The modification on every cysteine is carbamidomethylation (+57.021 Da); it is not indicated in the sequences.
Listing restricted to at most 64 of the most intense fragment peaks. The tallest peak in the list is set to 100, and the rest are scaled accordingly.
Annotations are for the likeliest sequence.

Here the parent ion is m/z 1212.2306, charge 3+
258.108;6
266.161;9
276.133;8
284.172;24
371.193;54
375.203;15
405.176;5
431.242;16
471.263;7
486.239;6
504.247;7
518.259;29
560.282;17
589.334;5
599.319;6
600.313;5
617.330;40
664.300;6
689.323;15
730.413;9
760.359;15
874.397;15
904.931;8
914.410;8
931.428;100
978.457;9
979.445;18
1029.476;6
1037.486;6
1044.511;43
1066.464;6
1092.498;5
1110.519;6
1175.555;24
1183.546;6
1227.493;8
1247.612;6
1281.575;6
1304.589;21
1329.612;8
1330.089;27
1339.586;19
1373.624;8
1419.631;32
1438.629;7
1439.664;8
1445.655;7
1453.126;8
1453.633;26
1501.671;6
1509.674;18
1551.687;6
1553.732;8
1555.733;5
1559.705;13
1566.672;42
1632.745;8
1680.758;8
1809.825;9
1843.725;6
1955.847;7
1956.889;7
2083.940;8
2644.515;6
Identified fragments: 284.17 (y2 +HK); 431.24 (y3 +F); 560.28 (y4 +E); 689.32 (y5 +E); 760.36 (y6 +A); 874.40 (y7 +N); 931.43 (y8 +G); 1044.51 (y9 +I); 1175.56 (y10 +M); 1304.59 (y11 +E); 1419.63 (y12 +D); 1566.67 (y13 +F); 1329.61 (y22++); 1453.13 (y24++ +CS); 1509.67 (y25++ +I); 1632.75 (y27++ +FV); 371.19 (b3 +IEQ); 518.26 (b4 +F); 617.33 (b5 +V); 730.41 (b6 +I); 1553.73 (b13); 978.46 (b16++ +SWE); 266.16 (y2-H2O); 914.41 (y8-NH3); 599.32 (b5-H2O); 600.31 (b5-NH3); 1809.83 (b15-NH3); 904.93 (b15-H2O++); 589.33 (a5); 258.11 (int(EQ)); 276.13 (int(QF)); 375.20 (int(QFV)); 405.18 (int(EQF)); 504.25 (int(EQFV)); 1453.63 (y24++ isotope)
Possible identities:
* IEQFVICSPHDNISWEIFDEMIGNAEEFHK - confident
Mods: only the fixed ones
Precursor error: +4.3 ppm
Explained intensity: 74%
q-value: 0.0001
Organism: Nematostella vectensis
Observed mass: 3633.670 Da

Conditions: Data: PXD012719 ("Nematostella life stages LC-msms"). Sample organism: Nematostella vectensis. Proteolysis was carried out with trypsin. The mass spectrometer used was Q Exactive, with HCD as the fragmentation method.